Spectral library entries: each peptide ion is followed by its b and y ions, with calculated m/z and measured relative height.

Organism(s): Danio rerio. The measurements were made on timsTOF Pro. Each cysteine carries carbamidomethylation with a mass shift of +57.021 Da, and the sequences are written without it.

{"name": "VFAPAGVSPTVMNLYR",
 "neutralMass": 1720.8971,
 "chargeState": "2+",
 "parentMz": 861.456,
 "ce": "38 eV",
 "mz_values": [247.144,318.181,338.182,415.234,451.266,486.271,543.293,565.309,642.361,696.350,729.393,795.418,826.446,896.466,927.493,993.519,1026.562,1080.551,1157.602,1179.619,1236.641,1271.645,1307.678,1404.730,1475.767],
 "intensity_values": [15,24,7,8,2,6,27,17,15,7,19,2,10,13,2,100,11,66,4,11,25,10,12,7,2],
 "ion": ["b2","b3","y2","b4","y3","b5","b6","y4","b7","y5","b8","y6","b9","y7","b10","y8","b11","y9","b12","y10","y11","b13","y12","y13","y14"]}

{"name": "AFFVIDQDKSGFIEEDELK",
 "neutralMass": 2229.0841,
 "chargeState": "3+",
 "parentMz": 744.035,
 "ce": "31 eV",
 "mz_values": [219.113,260.197,366.181,465.250,504.266,633.309,762.352,769.373,799.398,826.886,883.428,932.962,1006.497,1079.526],
 "intensity_values": [19,95,48,35,41,17,36,52,78,81,100,44,35,14],
 "ion": ["b2","y2","b3","b4","y4","y5","y6","y13²⁺","b14²⁺","y14²⁺","y15²⁺","y16²⁺","y17²⁺","y9"]}

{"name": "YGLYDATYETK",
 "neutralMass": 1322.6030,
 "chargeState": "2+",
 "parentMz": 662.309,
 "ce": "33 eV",
 "mz_values": [221.092,248.160,334.176,377.203,497.239,540.266,612.266,641.314,683.304,712.351,827.378,990.441,1103.526,1160.547],
 "intensity_values": [51,75,69,10,26,23,100,23,63,11,40,23,47,36],
 "ion": ["b2","y2","b3","y3","b4","y4","b5","y5","b6","y6","y7","y8","y9","y10"]}

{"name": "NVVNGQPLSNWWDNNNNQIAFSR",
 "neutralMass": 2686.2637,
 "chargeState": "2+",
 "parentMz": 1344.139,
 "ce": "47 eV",
 "mz_values": [262.151,313.187,409.219,480.257,484.251,593.341,612.310,721.399,835.442,949.485,1023.522,1063.528,1177.571,1292.598,1624.750],
 "intensity_values": [41,20,24,100,13,23,46,26,14,26,11,23,24,29,11],
 "ion": ["y2","b3","y3","y4","b5","y5","b6","y6","y7","y8","b10","y9","y10","y11","b14"]}

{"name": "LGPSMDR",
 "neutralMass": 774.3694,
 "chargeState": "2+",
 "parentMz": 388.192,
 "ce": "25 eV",
 "mz_values": [290.146,421.186,508.218,605.271,662.293],
 "intensity_values": [7,22,100,39,47],
 "ion": ["y2","y3","y4","y5","y6"]}

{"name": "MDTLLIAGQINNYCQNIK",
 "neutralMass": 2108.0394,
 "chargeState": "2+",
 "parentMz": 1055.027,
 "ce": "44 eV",
 "mz_values": [247.075,260.197,348.122,374.240,461.206,502.298,574.291,662.329,687.375,758.412,815.433,825.392,939.435,943.492,1053.478,1056.576,1166.562,1284.662,1294.621,1351.642,1422.679],
 "intensity_values": [70,58,100,66,13,32,82,62,13,58,46,16,26,25,41,12,32,32,12,25,30],
 "ion": ["b2","y2","b3","y3","b4","y4","b5","y5","b6","b7","b8","y6","y7","b9","y8","b10","y9","b12","y10","y11","y12"]}

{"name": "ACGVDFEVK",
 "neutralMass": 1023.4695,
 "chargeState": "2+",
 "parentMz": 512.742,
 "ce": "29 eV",
 "mz_values": [232.075,246.181,289.096,375.224,388.165,503.192,522.292,637.319,736.388,779.303,793.409,953.440],
 "intensity_values": [26,26,24,57,18,7,94,94,41,7,100,41],
 "ion": ["b2","y2","b3","y3","b4","b5","y4","y5","y6","b7","y7","y8"]}